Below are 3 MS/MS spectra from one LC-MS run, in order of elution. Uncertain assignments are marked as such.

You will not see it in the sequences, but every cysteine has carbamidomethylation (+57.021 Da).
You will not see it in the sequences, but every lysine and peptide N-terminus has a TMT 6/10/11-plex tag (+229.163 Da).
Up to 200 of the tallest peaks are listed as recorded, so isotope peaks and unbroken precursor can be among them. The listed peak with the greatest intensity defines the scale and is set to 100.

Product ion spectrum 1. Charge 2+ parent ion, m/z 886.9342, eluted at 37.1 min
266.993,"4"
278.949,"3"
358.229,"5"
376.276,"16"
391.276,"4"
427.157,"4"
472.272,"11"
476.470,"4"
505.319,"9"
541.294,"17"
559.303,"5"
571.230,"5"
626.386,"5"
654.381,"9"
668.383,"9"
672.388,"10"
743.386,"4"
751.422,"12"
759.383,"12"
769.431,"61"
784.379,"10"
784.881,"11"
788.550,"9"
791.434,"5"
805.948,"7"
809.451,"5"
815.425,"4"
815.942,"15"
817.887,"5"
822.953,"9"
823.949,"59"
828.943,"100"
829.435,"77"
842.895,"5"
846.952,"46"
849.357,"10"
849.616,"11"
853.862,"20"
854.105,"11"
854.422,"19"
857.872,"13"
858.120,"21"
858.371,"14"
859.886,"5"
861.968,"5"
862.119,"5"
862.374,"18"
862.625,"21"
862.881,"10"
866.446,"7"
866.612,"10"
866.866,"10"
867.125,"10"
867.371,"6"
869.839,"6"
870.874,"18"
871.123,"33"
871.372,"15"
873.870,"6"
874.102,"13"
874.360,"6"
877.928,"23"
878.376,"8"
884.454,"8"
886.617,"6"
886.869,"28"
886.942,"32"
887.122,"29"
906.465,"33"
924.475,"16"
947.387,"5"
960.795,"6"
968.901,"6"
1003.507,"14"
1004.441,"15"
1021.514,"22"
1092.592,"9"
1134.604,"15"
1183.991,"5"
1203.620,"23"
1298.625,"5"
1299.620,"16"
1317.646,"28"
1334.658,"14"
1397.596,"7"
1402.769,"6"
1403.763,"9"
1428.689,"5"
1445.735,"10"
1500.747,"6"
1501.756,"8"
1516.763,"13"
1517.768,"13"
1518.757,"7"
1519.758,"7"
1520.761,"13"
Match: QNS[Phospho]IHDTYEK, 95%
Assigned peaks: 358.23 b_1; 376.28 y_1; 472.27 b_2; 505.32 y_2; 541.29 b_3-98; 654.38 b_4-98; 668.38 y_3; 751.42 y_4-18; 769.43 y_4; 791.43 b_5-98; 866.45 y_5-18; 877.93 p-18^2; 884.45 y_5; 906.47 b_6-98; 1003.51 y_6-18; 1004.44 b_6; 1021.51 y_6; 1134.60 y_7; 1203.62 y_8-98; 1299.62 b_9-98; 1397.60 b_9

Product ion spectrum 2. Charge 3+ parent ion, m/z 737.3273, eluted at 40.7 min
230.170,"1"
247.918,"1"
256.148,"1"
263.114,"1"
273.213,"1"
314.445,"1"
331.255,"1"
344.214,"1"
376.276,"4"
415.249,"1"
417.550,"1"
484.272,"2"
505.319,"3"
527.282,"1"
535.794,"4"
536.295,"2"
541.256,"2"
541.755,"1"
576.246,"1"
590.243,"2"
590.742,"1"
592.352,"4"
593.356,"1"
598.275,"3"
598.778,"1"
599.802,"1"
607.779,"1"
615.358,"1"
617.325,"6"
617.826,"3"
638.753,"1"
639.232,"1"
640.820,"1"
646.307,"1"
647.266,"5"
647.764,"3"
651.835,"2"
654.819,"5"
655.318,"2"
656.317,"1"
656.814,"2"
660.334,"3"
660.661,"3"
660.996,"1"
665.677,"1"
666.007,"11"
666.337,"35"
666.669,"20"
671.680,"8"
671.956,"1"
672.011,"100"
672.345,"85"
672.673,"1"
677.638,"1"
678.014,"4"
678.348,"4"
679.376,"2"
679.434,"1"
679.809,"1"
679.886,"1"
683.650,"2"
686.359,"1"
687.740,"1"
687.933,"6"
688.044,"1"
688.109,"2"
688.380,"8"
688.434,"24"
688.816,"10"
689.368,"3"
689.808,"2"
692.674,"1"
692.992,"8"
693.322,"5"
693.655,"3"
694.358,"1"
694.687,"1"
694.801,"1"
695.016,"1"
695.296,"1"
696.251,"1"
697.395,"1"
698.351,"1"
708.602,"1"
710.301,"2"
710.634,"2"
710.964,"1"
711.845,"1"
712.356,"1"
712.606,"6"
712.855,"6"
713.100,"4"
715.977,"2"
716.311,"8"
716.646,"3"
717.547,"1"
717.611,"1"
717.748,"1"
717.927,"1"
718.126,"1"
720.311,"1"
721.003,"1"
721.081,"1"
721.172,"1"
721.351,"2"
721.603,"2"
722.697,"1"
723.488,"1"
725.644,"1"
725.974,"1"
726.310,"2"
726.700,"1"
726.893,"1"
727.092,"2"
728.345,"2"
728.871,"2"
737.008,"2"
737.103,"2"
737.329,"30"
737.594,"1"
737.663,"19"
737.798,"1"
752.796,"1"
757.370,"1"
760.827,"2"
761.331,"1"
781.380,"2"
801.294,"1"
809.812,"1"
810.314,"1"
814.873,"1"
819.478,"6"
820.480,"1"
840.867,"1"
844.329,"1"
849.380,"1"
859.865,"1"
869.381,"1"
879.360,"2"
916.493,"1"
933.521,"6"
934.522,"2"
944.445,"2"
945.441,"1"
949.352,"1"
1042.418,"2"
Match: NAS[Phospho]NNS[Phospho]YHNINSEK, 99%
Assigned peaks: 230.17 tag ion; 344.21 b_1; 376.28 y_1; 415.25 b_2; 484.27 b_3-98; 505.32 y_2; 527.28 y_7-17^2; 535.79 y_7^2; 536.30 y_7^2+i; 590.24 b_8-98^2; 590.74 b_8-98^2+i; 592.35 y_3; 593.36 y_3+i; 617.33 y_8^2; 617.83 y_8^2+i; 639.23 b_8^2; 647.27 b_9-98^2; 647.76 b_9-98^2+i; 651.84 y_9-98^2; 687.74 b_9-17^2; 688.38 y_4-18; 689.37 y_4-17; 696.25 b_9^2; 712.36 b_5-98; 737.33 p^3; 737.66 p^3+i; 752.80 b_10^2; 760.83 b_11-98^2; 761.33 b_11-98^2+i; 809.81 b_11^2; 810.31 b_11^2+i; 814.87 y_11^2; 819.48 y_5; 820.48 y_5+i; 844.33 b_12-18^2; 849.38 y_12-98^2; 879.36 b_6-98; 916.49 y_6-17; 933.52 y_6; 934.52 y_6+i; 1042.42 b_7-98

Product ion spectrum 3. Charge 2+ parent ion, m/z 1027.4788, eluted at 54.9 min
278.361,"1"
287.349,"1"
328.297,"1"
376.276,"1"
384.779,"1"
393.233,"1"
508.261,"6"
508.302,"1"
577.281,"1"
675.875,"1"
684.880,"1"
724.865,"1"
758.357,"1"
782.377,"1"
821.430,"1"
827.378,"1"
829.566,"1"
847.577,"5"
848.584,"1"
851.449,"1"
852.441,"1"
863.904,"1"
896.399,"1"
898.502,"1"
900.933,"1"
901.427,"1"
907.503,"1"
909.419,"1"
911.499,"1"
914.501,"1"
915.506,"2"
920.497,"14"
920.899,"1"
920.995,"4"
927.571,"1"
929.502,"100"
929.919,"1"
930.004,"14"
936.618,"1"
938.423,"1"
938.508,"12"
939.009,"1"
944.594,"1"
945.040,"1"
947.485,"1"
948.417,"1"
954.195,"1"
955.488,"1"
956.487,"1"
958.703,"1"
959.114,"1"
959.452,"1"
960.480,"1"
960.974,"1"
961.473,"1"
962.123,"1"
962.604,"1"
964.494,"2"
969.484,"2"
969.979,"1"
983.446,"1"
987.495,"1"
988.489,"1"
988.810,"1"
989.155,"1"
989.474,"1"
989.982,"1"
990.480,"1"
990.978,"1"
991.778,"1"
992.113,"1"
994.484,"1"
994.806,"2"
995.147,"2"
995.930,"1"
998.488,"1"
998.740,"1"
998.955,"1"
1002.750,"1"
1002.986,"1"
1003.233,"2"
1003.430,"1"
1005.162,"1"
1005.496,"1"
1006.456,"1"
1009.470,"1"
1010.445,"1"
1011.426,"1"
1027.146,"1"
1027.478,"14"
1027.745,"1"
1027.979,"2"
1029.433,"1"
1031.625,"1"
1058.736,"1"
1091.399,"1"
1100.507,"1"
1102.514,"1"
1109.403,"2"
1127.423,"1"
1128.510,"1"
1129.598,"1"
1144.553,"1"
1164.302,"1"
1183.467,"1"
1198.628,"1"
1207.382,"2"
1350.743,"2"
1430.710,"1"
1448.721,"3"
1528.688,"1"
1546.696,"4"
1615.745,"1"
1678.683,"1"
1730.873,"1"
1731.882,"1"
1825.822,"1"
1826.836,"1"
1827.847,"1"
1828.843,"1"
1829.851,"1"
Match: YDSYS[Phospho]S[Phospho]DNKK, 45%; else YDS[Phospho]YSS[Phospho]DNKK, 40%
The site of the modification is ambiguous.
Assigned peaks, assuming the first: 376.28 y_1; 393.23 b_1; 508.26 b_2; 577.28 b_3-18; 724.87 y_8-98^2; 758.36 b_4; 782.38 y_9-98^2; 827.38 b_5-98; 829.57 y_3-18; 847.58 y_3; 848.58 y_3+i; 944.59 y_4-18; 962.60 y_4; 1027.48 p^2; 1027.98 p^2+i; 1031.63 y_5-98; 1109.40 b_7-98; 1129.60 y_5; 1198.63 y_6-98; 1207.38 b_7; 1448.72 y_8-98; 1528.69 y_8-18; 1546.70 y_8; 1678.68 b_9

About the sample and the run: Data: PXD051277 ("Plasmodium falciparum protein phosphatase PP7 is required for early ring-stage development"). The sample comes from Plasmodium falciparum 3D7. Saponin-lysed schizont pellets, urea lysis, LysC/trypsin digestion, TMT10plex labelling and pooling, SMOAC (TiO2 then Fe-NTA) phosphopeptide enrichment, basic reversed-phase fractionation; Orbitrap Eclipse with HCD MS2 or SPS-MS3 acquisition. Sample details: strain: 3D7 DiCre PP7-HA:loxP; material: schizonts (saponin-lysed parasite pellet); medium: RPMI 1640 with Albumax II in human erythrocytes; extract: SMOAC phosphopeptide enrichment, basic reversed-phase fractionation; tmt channels: vehicle (DMSO) vs rapamycin-induced PP7 disruption, 5 each; fraction: fraction 4. Proteins were cut into peptides with trypsin. Spectra were recorded on Orbitrap Eclipse using CID fragmentation.